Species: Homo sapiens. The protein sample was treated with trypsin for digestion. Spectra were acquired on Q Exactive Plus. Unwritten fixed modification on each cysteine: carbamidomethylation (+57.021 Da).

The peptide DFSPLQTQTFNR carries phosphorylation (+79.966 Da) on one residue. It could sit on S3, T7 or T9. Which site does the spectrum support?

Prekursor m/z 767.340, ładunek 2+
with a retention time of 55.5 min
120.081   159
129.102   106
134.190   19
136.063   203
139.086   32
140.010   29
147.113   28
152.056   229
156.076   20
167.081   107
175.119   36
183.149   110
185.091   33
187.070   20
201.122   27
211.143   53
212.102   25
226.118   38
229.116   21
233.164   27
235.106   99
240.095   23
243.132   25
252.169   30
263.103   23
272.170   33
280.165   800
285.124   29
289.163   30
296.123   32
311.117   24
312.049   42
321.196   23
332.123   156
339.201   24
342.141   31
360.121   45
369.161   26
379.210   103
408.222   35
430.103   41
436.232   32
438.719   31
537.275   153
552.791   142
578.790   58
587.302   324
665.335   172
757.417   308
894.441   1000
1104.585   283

S3 bears the modification, and the peptide is DFS(ph)PLQTQTFNR. Judged by y9++ at 552.791, y7 at 894.441 and y9 at 1104.585, the fit is to S3 and not to T7. There is a fit between y5 at 665.335, y7 at 894.441 and y9 at 1104.585 and S3, and none between y5 at 665.335, y7 at 894.441 and y9 at 1104.585 and T9.

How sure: 0.99
Ions assigned: 120.081 F immonium | 175.119 y1 | 183.149 PL-CO internal | 211.143 PL internal | 235.106 a2 | 263.103 b2 | 289.163 y2 | 332.123 b3-H3PO4 | 339.201 PLQ internal | 430.103 b3 | 436.232 y3 | 438.719 y7-H2O++ | 537.275 y4 | 552.791 y9++ | 587.302 y10-H3PO4++ | 665.335 y5 | 894.441 y7 | 1104.585 y9